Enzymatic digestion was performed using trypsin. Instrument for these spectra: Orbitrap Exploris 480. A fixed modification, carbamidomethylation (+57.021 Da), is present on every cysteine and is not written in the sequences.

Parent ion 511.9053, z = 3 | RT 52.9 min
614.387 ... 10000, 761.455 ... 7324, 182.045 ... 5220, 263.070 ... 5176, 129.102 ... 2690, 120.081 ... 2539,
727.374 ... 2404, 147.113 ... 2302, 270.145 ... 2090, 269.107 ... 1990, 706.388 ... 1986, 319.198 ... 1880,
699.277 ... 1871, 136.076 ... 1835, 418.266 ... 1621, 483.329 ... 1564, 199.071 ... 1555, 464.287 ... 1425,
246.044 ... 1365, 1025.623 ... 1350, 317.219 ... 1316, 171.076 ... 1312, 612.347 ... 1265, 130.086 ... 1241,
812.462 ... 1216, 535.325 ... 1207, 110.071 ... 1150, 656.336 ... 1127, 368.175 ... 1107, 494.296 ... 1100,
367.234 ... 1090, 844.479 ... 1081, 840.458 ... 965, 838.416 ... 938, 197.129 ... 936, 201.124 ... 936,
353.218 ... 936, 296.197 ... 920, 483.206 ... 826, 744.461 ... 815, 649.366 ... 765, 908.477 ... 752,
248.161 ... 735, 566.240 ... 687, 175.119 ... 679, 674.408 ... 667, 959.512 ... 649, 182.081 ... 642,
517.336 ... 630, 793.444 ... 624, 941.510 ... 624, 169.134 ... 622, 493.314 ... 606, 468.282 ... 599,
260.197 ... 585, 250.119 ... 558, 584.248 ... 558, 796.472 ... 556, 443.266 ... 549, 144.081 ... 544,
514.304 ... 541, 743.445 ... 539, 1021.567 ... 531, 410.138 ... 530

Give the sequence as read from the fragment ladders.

The precursor appears at m/z 511.9053 with charge 3+; its neutral mass is 1532.694 Da.

y series, reading in from the C-terminus, initial value water plus a proton (19.018):
y1 147.113: +128.095 = K
y2 260.197: +113.084 = L/I
y3 317.219: +57.022 = G
y4 464.287: +147.068 = F
y5 535.325: +71.038 = A
y6 649.366: +114.041 = N
y7 706.388: +57.022 = G
Delta mass, final y ion to intact peptide (MH+): 827.31 = an unresolved gap

Starting from a proton (1.007), the b series reads from the N-terminus:
b2 269.107: +268.100 = a gap consistent with H + M
b3 368.175: +99.068 = V
b4 483.206: +115.031 = D
b5 584.248: +101.042 = T
b6 699.277: +115.029 = D

Across the two ladders, b 699.277 to the complement of y 706.388: 129.04 = E

Combined: <268.100>VDTDEGNAFGLK. These steps give only the mass of each gap. Leu and Ile weigh the same, so both are written L.

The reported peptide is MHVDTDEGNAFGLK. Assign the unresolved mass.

The gap of 268.100 is MH, calculated 268.099.
Whole peptide: calculated 1532.693 Da, measured 1532.694.

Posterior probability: 99%
Ion assignments:
| m/z | ion |
|---|---|
| 110.071 | Imm-H |
| 120.081 | Imm-F |
| 129.102 | y1-H2O |
| 130.086 | y1-NH3 |
| 147.113 | y1 |
| 260.197 | y2 |
| 269.107 | b2 |
| 317.219 | y3 |
| 368.175 | b3 |
| 464.287 | y4 |
| 483.206 | b4 |
| 535.325 | y5 |
| 566.240 | b5-H2O |
| 584.248 | b5 |
| 649.366 | y6 |
| 699.277 | b6 |
| 706.388 | y7 |